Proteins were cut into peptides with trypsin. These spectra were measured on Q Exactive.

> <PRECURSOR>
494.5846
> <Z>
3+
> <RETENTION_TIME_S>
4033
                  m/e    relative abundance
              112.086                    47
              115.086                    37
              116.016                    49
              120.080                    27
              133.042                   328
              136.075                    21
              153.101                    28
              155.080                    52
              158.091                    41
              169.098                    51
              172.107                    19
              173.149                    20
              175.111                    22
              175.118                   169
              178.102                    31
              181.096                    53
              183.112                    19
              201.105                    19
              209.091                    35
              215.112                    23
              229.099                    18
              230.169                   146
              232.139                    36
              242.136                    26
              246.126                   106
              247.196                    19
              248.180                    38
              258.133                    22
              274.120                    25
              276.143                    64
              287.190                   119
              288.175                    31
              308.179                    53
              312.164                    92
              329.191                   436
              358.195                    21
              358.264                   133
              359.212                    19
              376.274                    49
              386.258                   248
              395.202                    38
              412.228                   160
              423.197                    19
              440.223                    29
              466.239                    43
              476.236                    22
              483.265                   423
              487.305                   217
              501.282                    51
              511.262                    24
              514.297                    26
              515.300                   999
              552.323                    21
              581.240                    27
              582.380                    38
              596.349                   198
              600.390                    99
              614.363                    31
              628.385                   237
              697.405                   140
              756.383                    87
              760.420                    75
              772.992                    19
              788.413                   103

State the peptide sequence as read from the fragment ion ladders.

The precursor m/z of 494.5846 at charge 3+ translates to a neutral mass of 1480.732 Da.

y ladder (C-terminus first), start = water + proton (19.018):
y1 175.118: +156.100 = R
y2 232.139: +57.021 = G
y3 329.191: +97.052 = P
y? 581.240: +252.049 = residues not identified by this step
The last y ion falls 900.50 short of MH+, which corresponds to residues not identified by this step

Starting from a proton (1.007), the b series reads from the N-terminus:
b1 287.190: +286.183 = G with the terminal +229.16
b2 386.258: +99.068 = V
b3 515.300: +129.042 = E
b4 628.385: +113.085 = L/I
b5 788.413: +160.028 = C(+57.02)

b 788.413 plus y 581.240 differs from the neutral mass plus two protons by 113.09 = L/I

Sequence with mass gaps: [+229.1629]-GVELC[+57.0215]L<gap 252.049>PGR. I and L are not distinguished.

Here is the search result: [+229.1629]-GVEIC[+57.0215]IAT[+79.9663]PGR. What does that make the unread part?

AT[+79.9663] accounts for the 252.049 gap (calc. 252.051).
Whole peptide: calculated 1480.731 Da, measured 1480.732.

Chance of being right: 0.99
Peaks accounted for: Imm-R-NH3 (112.086), Imm-C(cam) (133.042), int. PG (155.080), y1-NH3 (158.091), y1 (175.118), y2-NH3 (215.112), tag ion (230.169), y2 (232.139), y5-H3PO4^2 (242.136), int. IC[+57.0215]-CO (246.126), int. IC[+57.0215] (274.120), b1 (287.190), y3-NH3 (312.164), y3 (329.191), a2 (358.264), b2 (386.258), y4-H3PO4 (412.228), y5-H3PO4 (483.265), a3 (487.305), b3 (515.300), y5 (581.240), y6-H3PO4 (596.349), a4 (600.390), b4 (628.385), y7-H3PO4 (756.383), a5 (760.420), b5 (788.413)